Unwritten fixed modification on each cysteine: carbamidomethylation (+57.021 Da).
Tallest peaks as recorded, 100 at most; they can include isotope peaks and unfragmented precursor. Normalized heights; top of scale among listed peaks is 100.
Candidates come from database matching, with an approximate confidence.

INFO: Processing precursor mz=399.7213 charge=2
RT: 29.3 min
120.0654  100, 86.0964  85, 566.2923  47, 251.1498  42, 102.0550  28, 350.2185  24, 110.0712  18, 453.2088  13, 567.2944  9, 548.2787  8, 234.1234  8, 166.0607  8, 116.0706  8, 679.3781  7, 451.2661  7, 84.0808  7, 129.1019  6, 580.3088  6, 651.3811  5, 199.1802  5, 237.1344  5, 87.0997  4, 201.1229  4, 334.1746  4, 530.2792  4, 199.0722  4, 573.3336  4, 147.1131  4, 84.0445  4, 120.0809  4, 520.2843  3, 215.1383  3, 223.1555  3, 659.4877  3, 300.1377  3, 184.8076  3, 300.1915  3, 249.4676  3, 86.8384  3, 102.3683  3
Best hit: LHVTDIT, probability 98%
Precursor mass error: -0.3 ppm; Backbone bonds with an ion: 5 of 6; Precursor neutral mass: 797.428 Da; Specificity: one end was not made by the enzyme; Residues the ladder does not order: L1-H2
Interpreted peaks: 86.0964 L/I immonium | 87.0997 L/I immonium iso1 | 102.0550 y1-H2O | 110.0712 H immonium | 120.0654 y1 | 201.1229 internal-VT | 215.1383 y2-H2O | 223.1555 a2 | 237.1344 internal-HV | 251.1498 b2 | 334.1746 y6-H2O++ | 350.2185 b3 | 451.2661 b4 | 453.2088 internal-HVTD | 530.2792 y5-H2O | 548.2787 b5-H2O | 566.2923 b5 | 567.2944 b5 iso1 | 651.3811 a6 | 679.3781 b6

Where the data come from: Conditions of this sample: organism: Escherichia phage; strain: phi345; material: CsCl-purified phage particles; shiga toxin gene: stx2a present. The digest was prepared with trypsin. For these measurements the instrument was Orbitrap Fusion Lumos and fragmentation was done by HCD.